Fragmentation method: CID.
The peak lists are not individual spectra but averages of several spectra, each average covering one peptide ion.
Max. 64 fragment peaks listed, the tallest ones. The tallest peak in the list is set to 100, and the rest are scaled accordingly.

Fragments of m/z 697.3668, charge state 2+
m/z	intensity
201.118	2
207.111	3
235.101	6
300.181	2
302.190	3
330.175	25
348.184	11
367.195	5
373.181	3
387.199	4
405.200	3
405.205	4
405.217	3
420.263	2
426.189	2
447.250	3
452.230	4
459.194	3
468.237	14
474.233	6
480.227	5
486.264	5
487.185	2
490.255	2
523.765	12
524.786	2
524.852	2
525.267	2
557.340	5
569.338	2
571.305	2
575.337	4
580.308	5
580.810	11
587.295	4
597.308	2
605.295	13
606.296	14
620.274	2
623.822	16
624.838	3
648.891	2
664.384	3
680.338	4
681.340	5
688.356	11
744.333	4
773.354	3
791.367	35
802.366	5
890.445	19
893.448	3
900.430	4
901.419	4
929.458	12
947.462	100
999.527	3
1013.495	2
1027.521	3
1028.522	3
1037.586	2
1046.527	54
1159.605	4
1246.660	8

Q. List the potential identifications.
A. FSIVGVWHTGYK
Estimated probability: 99%
Alternative assignments: n/a

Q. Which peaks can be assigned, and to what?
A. 201.118 (internal SI); 207.111 (a(2)); 235.101 (b(2)); 300.181 (internal SIV); 330.175 (b(3)-H2O); 348.184 (b(3)); 367.195 (y(3)); 447.250 (b(4)); 459.194 (internal HTGY); 468.237 (y(4)); 474.233 (y(8)^2); 480.227 (internal GVWH); 486.264 (b(5)-H2O); 523.765 (y(9)^2); 571.305 (y(10)-H2O^2); 580.308 (y(10)^2); 605.295 (y(5)); 623.822 (y(11)^2); 688.356 (p-H2O^2); 773.354 (y(6)-H2O); 791.367 (y(6)); 890.445 (y(7)); 929.458 (y(8)-H2O); 947.462 (y(8)); 999.527 (a(9)); 1027.521 (b(9)); 1028.522 (y(9)-H2O); 1046.527 (y(9)); 1159.605 (y(10))

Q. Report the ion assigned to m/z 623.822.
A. m/z 623.822 is y(11)^2: the last 11 residues (SIVGVWHTGYK), charge 2+.

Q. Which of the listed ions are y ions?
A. y3, y4, y5, y6, y7, y8, y9, y10 and y11.